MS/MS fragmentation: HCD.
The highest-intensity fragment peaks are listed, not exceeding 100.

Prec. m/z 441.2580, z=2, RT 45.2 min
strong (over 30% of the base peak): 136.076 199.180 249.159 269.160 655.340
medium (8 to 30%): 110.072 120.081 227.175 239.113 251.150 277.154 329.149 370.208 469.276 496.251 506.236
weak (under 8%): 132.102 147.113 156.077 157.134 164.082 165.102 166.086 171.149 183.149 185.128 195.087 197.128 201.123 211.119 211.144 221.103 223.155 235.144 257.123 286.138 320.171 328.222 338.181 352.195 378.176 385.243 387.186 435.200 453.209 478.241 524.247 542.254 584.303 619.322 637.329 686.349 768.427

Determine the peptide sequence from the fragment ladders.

At charge 2+, a precursor m/z of 441.2580 gives a neutral mass of 880.501 Da.

y ions, from the C-terminus, starting at water plus a proton (19.018):
y1 132.102: +113.084 = L/I
y2 269.160: +137.058 = H
y3 370.208: +101.048 = T
y4 469.276: +99.068 = V
y5 584.303: +115.027 = D
y6 655.340: +71.037 = A
y7 768.427: +113.087 = L/I
Intact peptide (MH+) less the final y ion: 113.08 = L/I

The matched sequence, LLADVTHL, has a theoretical mass of 880.502 Da. These steps cannot tell L from I.

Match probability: 99%
Ions assigned:
199.18: a2
269.16: y2
655.34: y6
227.18: b2
110.07: Imm-H
370.21: y3
251.15: y2-H2O
239.11: int(TH)
469.28: y4
637.33: y6-H2O
584.30: y5
768.43: y7
157.13: int(LA-CO)
338.18: int(VTH)
211.12: int(TH-CO)
352.20: y3-H2O
387.19: int(ADVT)
235.14: y4 2+
201.12: int(VT)
221.10: int(TH-H2O)
320.17: int(VTH-H2O)
132.10: y1
453.21: int(DVTH)
286.14: int(ADV)
185.13: int(LA)